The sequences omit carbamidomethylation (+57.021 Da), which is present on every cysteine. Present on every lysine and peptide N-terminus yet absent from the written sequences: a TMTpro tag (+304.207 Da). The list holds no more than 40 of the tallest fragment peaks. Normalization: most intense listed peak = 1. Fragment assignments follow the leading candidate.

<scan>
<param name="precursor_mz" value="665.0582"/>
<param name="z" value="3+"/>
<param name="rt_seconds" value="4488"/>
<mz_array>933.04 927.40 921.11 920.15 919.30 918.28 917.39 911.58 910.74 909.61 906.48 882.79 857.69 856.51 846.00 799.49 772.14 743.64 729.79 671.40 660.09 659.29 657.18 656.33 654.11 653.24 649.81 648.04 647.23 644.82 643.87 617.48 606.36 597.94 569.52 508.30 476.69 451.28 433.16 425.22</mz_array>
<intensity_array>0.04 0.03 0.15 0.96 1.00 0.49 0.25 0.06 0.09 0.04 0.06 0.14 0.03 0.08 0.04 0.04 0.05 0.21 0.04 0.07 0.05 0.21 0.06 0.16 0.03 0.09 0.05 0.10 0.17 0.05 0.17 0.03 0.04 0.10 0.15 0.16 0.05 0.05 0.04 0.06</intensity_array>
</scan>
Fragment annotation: y1 +K = 451.28 | y2 +G = 508.30 | y3 +Y = 671.40 | y4 +Q = 799.49 | y5 +G = 856.51 | y6 +A = 927.40 | b6^2+ = 569.52 | b7^2+ +G = 597.94 | b9^2+ +QY = 743.64 | b10^2+ +G = 772.14 | parent-H2O^3+ = 659.29 | y5 isotope = 857.69
Candidate: KQSGGAGQYGK
How sure: almost certain, 99%
Modifications: only the fixed ones; Monoisotopic mass: 1992.1574 Da; Explained intensity: 21%; Bond coverage: 6 of 10; From protein: Elongation factor G, mitochondrial (GFM1, Q96RP9); Position in protein: 541-551; Taxon: Homo sapiens; Residues the ladder does not order: K1-G5

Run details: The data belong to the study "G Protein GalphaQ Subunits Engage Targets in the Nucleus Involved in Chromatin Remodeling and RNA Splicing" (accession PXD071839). Sample from Homo sapiens. Conditions of this sample: strain: HEK293A; material: cells; extract: streptavidin pulldown of biotinylated proteins; multiplexed conditions: Galphaq(Q209L)-TurboID, Galphaq(wild type)-TurboID, TurboID-CaaX control. Enzyme: trypsin. Fragment spectra were generated by CID and measured on Orbitrap Fusion. Expect fragment mass errors of up to 0.5 m/z.